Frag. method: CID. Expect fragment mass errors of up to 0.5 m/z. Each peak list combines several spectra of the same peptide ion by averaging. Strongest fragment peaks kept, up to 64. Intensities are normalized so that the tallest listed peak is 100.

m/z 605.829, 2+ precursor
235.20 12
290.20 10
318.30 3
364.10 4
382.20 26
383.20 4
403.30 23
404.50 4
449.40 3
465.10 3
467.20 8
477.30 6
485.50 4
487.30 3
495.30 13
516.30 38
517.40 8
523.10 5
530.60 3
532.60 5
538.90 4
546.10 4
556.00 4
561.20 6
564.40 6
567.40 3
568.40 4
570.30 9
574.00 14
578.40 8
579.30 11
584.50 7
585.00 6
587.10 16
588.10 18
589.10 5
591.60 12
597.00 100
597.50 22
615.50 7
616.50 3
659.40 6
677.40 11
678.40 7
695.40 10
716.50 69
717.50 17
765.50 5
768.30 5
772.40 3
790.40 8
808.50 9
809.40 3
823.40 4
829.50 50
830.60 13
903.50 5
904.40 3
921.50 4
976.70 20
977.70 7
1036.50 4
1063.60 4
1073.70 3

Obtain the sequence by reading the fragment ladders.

Given a precursor m/z of 605.829 and a charge of 2+, the neutral mass equals 1209.643 Da.

y fragments, read from the C-terminus, starting with one water and one proton (19.018):
y2 290.20: +271.18 = possibly D + R (order not shown)
y3 403.30: +113.10 = L/I
y4 516.30: +113.00 = L/I
y5 615.50: +99.20 = V
y6 716.50: +101.00 = T
y7 829.50: +113.00 = L/I
y8 976.70: +147.20 = F
y9 1063.60: +86.90 = S
Delta (MH+ - last y): 147.05 = perhaps F, or M(+15.99)

Start at 1.007 (a proton) and follow the b series from the N-terminus:
b(n) 235.20: +234.19 = an open gap
b(n) 382.20: +147.00 = F
b(n) 495.30: +113.10 = L/I
b(n) 695.40: +200.10 = possibly A + E, or C + P, or L/I + S, or T + V (order not shown)
b(n) 808.50: +113.10 = L/I
b(n) 921.50: +113.00 = L/I
b(n) 1036.50: +115.00 = D
The last b ion falls 156.14 short of MH+ minus water, which corresponds to R

Combined: (147.05 Da)SFLTVLLDR. These steps give only the mass of each gap. Each L may be isoleucine.

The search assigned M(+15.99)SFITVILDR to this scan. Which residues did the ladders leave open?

M(+15.99) accounts for the 147.05 gap (calc. 147.035).
Calculated mass 1209.643 Da; observed 1209.643 Da.

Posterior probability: 99%
Assigned peaks:
y2: 290.20
y3: 403.30
y4: 516.30
y5: 615.50
y6: 716.50
y7: 829.50
y8: 976.70
y9: 1063.60
b2: 235.20
b3: 382.20
b4: 495.30
b6: 695.40
b7: 808.50
b8: 921.50
b9: 1036.50
b3-H2O: 364.10
b4-H2O: 477.30
b5-H2O: 578.40
b6-H2O: 677.40
b7-H2O: 790.40
b8-H2O: 903.50
a4: 467.20
precursor-H2O++: 597.00
b3 isotope: 383.20
y4 isotope: 517.40
y5 isotope: 616.50
y6 isotope: 717.50
b7 isotope: 809.40
y7 isotope: 830.60
b8-H2O isotope: 904.40
y8 isotope: 977.70